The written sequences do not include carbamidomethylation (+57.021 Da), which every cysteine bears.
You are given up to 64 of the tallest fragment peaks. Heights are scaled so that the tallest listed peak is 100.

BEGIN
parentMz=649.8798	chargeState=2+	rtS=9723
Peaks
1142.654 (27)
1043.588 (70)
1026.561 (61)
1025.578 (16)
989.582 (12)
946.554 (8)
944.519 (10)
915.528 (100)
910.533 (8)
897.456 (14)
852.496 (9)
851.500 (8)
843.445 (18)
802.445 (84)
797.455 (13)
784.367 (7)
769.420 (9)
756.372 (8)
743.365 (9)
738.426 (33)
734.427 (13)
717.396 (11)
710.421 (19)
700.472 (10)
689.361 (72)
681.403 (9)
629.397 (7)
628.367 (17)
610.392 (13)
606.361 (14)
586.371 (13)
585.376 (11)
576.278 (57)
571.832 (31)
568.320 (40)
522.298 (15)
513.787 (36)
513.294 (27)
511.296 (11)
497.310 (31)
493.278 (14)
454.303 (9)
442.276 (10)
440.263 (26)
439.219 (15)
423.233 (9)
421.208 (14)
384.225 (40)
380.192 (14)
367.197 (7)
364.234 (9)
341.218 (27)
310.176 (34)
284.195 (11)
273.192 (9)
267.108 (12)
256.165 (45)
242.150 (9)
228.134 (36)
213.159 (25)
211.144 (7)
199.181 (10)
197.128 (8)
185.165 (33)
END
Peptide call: (+43.01)-LVQLILHEYK
Confidence: 99%
Lower-ranked matches: none in contention
Calculated mass: 1297.7394 Da
Precursor error: +4.3 ppm
Matched intensity: 66%
Bonds covered: 8 of 9
From protein: Developmentally-regulated GTP-binding protein 2 (DRG2, P55039)
Location: 202-211
Taxon: Homo sapiens
Residues the ladder does not order: Y9-K10
Fragment assignments: 228.134 int. VQ, 242.150 int. QL, 256.165 b2, 267.108 int. HE, 310.176 y2, 341.218 int. VQL, 364.234 int. ILH, 367.197 b3-NH3, 380.192 int. LHE, 384.225 b3, 421.208 y3-H2O, 439.219 y3, 454.303 int. VQLI, 493.278 int. ILHE, 497.310 b4, 513.294 y8-H2O++, 513.787 y8-NH3++, 522.298 y8++, 571.832 y9++, 576.278 y4, 610.392 b5, 689.361 y5, 802.445 y6, 915.528 y7, 989.582 b8, 1025.578 y8-H2O, 1026.561 y8-NH3, 1043.588 y8, 1142.654 y9

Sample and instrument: Derived from Homo sapiens. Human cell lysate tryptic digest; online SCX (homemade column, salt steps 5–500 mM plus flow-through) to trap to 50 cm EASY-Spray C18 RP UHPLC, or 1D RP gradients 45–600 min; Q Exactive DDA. Experimental condition: run type: fraction series; material: cell lysate tryptic digest; method: 2D SCX-RP UHPLC-MS/MS, long gradients; fraction: SCX 50 mM salt step. The digestion used trypsin. Fragmentation type: HCD.